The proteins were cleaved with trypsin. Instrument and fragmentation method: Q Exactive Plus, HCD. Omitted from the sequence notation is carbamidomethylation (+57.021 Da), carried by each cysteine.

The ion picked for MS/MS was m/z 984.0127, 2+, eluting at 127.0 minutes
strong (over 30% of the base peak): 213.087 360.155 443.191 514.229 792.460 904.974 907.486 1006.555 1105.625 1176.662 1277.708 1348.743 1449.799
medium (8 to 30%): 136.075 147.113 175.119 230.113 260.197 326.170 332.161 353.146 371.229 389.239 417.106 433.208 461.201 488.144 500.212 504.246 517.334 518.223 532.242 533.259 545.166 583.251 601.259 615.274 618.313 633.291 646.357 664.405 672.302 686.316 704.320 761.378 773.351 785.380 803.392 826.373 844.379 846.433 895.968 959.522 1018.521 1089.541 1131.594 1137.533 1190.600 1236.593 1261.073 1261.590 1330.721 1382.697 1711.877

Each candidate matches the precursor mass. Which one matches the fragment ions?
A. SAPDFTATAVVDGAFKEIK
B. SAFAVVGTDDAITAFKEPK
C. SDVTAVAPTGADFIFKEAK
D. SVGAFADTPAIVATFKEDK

Which one? A, SAPDFTATAVVDGAFKEIK.

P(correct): 99%
Assignments: y1 147.113, internal PD 213.087, y2 260.197, b4-H2O 353.146, internal PDF 360.155, y3-H2O 371.229, y3 389.239, internal PDFT 461.201, b5-H2O 500.212, y4 517.334, b5 518.223, internal PDFTA 532.242, b6-H2O 601.259, internal PDFTAT 633.291, y5 664.405, b7-H2O 672.302, b8-H2O 773.351, y7 792.460, b9-H2O 844.379, y17-H2O^2+ 895.968, y17^2+ 904.974, y8 907.486, y9 1006.555, y10 1105.625, y11 1176.662, y12 1277.708, y13 1348.743, y14 1449.799, y16 1711.877